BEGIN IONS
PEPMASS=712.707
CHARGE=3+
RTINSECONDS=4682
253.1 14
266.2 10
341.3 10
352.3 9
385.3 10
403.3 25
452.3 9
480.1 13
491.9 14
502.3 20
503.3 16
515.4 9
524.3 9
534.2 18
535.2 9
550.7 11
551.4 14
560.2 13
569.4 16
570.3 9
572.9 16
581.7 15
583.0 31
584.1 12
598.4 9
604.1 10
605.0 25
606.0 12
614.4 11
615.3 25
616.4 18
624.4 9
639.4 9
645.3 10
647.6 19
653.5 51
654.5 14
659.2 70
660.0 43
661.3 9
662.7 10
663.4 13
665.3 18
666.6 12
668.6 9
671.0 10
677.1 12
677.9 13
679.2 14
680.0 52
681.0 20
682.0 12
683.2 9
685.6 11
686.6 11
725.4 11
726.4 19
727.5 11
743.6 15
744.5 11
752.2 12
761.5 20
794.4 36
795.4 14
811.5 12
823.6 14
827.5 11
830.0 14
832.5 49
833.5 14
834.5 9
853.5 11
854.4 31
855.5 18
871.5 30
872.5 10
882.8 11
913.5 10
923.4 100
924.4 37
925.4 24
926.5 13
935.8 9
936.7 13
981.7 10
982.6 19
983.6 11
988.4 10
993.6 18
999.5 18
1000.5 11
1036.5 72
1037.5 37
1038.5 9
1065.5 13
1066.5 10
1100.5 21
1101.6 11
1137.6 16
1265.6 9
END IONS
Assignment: LR[+6.0201]EEMEEITQQQLVHDK[+4.0251]
Reliability: 0.99
Mods: a heavy SILAC label on R2 and a SILAC label on K17
Chemical formula: C83[13C]6H144[2H]4N26O32S
Theoretical neutral mass: 2135.0926 Da
Explained intensity: 39%
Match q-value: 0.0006
Protein: Serine/threonine-protein kinase mTOR (MTOR, P42345)
Position in protein: 282-298
Protein's organism: Homo sapiens
Labelled peaks: 266.2 = y2+ | 403.3 = y3+ | 502.3 = y4+ | 534.2 = b4+ | 535.2 = b4+ M+1 | 550.7 = y9++ | 569.4 = b9++ | 615.3 = y5+ | 665.3 = b5+ | 725.4 = y6-H2O+ | 726.4 = y6-NH3+ | 727.5 = y6-NH3+ M+1 | 761.5 = b12++ | 794.4 = b6+ | 795.4 = b6+ M+1 | 854.4 = y7-NH3+ | 855.5 = y7-NH3+ M+1 | 871.5 = y7+ | 872.5 = y7+ M+1 | 923.4 = b7+ | 924.4 = b7+ M+1 | 993.6 = b16++ | 999.5 = y8+ | 1000.5 = y8+ M+1 | 1036.5 = b8+ | 1037.5 = b8+ M+1 | 1100.5 = y9+ | 1101.6 = y9+ M+1 | 1137.6 = b9+ | 1265.6 = b10+

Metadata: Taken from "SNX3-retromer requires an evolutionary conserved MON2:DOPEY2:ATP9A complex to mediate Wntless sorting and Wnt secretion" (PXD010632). Derived from Homo sapiens. Conditions of this sample: strain: RPE-1; material: cell lysate; extract: GFP nanotrap immunoprecipitation; silac channels: GFP (light), GFP-SNX3 (medium), GFP-SNX12 (heavy). The protein sample was treated with trypsin for digestion. Spectra were recorded on LTQ Orbitrap Velos using CID fragmentation. Fragment m/z values are accurate only to about 0.5.